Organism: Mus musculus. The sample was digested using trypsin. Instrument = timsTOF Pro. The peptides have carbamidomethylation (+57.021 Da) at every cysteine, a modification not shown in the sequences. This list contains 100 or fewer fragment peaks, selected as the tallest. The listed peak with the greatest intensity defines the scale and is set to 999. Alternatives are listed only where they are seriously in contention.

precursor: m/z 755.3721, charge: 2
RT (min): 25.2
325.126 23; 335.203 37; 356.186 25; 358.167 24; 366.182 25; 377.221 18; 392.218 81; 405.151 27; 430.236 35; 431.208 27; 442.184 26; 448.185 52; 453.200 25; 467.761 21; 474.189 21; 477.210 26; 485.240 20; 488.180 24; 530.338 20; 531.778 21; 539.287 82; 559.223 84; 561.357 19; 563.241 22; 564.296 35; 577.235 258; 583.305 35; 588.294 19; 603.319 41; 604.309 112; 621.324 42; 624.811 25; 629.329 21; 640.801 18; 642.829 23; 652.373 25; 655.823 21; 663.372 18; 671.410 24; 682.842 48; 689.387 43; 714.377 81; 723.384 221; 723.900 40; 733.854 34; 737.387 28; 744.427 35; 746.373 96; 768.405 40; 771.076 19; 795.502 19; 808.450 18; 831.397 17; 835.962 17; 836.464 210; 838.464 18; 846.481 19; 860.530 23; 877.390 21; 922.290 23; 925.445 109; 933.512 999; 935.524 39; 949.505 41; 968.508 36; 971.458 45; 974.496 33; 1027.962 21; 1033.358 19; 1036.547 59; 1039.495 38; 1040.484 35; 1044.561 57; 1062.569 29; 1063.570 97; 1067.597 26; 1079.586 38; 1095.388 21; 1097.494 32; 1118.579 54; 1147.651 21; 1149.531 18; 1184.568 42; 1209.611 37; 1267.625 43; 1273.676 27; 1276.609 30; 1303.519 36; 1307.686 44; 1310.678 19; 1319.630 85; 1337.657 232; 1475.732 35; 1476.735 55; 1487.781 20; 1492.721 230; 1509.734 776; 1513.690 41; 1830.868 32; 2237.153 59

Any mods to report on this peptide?
Yes. The peptide carries the following: oxidation on M5.

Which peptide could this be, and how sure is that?
ATAGM[+15.9949]EPPSLFGSTK - 0.99

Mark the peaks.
{"392.218": "y4", "405.151": "int. AGM[+15.9949]E", "448.185": "b5", "531.778": "y10 2+", "539.287": "y5", "559.223": "b6-H2O", "577.235": "b6", "624.811": "y12-H2O 2+", "652.373": "y6", "746.373": "parent-H2O 2+", "836.464": "y8", "933.512": "y9", "971.458": "b10", "1319.630": "y13-H2O", "1337.657": "y13", "1509.734": "parent"}

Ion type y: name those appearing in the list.
y4, y5, y6, y8, y9, y10 and y13.